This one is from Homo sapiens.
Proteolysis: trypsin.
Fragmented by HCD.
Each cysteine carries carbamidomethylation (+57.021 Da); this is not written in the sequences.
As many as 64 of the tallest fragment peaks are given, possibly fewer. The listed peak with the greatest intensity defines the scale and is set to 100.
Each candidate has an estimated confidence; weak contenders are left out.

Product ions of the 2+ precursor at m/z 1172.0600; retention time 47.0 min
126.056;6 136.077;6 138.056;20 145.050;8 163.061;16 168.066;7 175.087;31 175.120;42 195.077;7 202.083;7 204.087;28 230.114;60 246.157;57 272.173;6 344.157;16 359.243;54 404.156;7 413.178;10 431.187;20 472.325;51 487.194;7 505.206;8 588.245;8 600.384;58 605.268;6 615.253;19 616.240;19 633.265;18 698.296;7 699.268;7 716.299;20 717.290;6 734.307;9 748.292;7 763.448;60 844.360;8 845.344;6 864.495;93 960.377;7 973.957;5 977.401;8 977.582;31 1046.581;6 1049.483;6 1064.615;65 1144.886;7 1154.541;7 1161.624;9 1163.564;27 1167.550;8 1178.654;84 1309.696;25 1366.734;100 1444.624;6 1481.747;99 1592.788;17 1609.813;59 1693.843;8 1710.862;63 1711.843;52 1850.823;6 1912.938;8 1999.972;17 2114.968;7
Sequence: TQNSW(+15.99)TQDGMNSLTYQLLAR
Certainty: 99%
Modifications: oxidation on W5 | Molecular formula: C99H155N29O35S | Monoisotopic mass: 2342.0961 Da | Error: +4.0 ppm | Taxon: Homo sapiens | Order taken from the database: T1-Q2
Labelled peaks:
ion	m/z
immonium Y	136.077
y1	175.120
int. NS	202.083
b2	230.114
y2	246.157
b3	344.157
y3	359.243
int. NSW(+15.99)	404.156
b4-H2O	413.178
b4	431.187
y4	472.325
int. NSW(+15.99)T	505.206
y5	600.384
a5	605.268
b5-H2O	615.253
b5-NH3	616.240
b5	633.265
b6-H2O	716.299
b6-NH3	717.290
b6	734.307
y6	763.448
b7-H2O	844.360
b7-NH3	845.344
y7	864.495
b8-NH3	960.377
b8	977.401
y8	977.582
y9	1064.615
y10-NH3	1161.624
parent-NH3++	1163.564
y10	1178.654
y11	1309.696
y12	1366.734
y13	1481.747
y14-NH3	1592.788
y14	1609.813
y15-NH3	1693.843
y15	1710.862
y16	1912.938
y17	1999.972